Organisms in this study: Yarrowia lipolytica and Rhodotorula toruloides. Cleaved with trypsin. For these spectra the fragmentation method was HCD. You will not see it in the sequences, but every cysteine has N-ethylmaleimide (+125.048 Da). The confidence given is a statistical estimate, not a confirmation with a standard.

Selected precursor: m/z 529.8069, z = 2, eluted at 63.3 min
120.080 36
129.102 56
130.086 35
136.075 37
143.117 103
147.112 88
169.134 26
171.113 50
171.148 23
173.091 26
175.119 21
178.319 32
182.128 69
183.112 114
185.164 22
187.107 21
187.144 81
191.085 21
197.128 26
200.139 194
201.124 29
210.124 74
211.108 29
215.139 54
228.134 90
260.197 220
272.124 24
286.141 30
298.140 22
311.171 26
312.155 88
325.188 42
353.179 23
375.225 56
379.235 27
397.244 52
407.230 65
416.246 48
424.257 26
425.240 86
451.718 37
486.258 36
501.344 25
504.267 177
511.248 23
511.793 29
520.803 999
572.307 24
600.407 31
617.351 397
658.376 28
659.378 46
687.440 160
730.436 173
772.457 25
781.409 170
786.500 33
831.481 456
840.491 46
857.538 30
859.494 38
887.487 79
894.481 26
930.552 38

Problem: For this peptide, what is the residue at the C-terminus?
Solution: Lysine [K].

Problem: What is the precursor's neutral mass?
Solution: Using (m/z − 1.00728) × 2, the mass is 1057.599 Da.

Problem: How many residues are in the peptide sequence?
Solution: Length: 9 residues.

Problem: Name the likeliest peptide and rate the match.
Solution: QVTLLEDLK
Confidence: 99%

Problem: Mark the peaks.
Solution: {"129.102": "y1-H2O", "130.086": "y1-NH3", "147.112": "y1", "183.112": "int(VT-H2O)", "187.144": "int(TL-CO)", "197.128": "int(TL-H2O)", "200.139": "a2", "201.124": "int(VT)", "210.124": "b2-H2O", "211.108": "b2-NH3", "215.139": "int(TL)", "228.134": "b2", "260.197": "y2", "311.171": "b3-H2O", "312.155": "b3-NH3", "375.225": "y3", "416.246": "y7^2", "424.257": "b4-H2O", "425.240": "b4-NH3", "486.258": "y4-H2O", "504.267": "y4", "520.803": "precursor-H2O^2", "617.351": "y5", "730.436": "y6", "781.409": "b7-H2O", "831.481": "y7", "930.552": "y8"}

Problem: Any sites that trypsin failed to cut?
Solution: Count: 0.

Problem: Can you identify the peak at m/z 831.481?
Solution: m/z 831.481 corresponds to y7, i.e. the last 7 residues (TLLEDLK), charge 1+.

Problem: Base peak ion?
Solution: The ion observed at m/z 520.803 is precursor-H2O^2. It represents the whole peptide after loss of water.

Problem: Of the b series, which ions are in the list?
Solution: b2.